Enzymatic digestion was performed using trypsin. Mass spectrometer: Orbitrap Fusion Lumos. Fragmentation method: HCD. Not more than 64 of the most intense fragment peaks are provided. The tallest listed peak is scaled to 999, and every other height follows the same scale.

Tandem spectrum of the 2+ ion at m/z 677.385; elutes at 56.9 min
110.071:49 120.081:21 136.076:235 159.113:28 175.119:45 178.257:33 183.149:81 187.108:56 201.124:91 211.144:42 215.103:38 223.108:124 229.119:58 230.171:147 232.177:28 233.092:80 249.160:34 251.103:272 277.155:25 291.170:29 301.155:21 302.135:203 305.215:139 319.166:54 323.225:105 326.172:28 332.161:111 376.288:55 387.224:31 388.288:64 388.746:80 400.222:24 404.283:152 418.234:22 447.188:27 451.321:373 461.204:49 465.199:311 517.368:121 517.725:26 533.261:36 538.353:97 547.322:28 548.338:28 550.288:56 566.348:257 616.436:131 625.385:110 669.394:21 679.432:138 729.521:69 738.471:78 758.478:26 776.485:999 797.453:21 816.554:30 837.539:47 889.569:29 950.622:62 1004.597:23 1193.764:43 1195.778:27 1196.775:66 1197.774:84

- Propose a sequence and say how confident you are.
  #1 YSVDIPLDK[TMTpro]: 99%

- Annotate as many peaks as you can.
  776.485 → y4+
451.321 → y1+
465.199 → b4+
251.103 → b2+
566.348 → y2+
136.076 → imm. Y
302.135 → internal SVD
305.215 → intact tag
679.432 → y3+
223.108 → a2+
332.161 → b3-H2O+
201.124 → internal DI-CO
183.149 → internal IP-CO
388.746 → y4++
233.092 → b2-H2O+
229.119 → internal DI
187.108 → internal SV
211.144 → internal IP
215.103 → internal VD
889.569 → y5+
548.338 → y2-H2O+
326.172 → internal DIP
159.113 → internal SV-CO
447.188 → b4-H2O+
758.478 → y4-H2O+
1004.597 → y6+

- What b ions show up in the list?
  b2 and b4.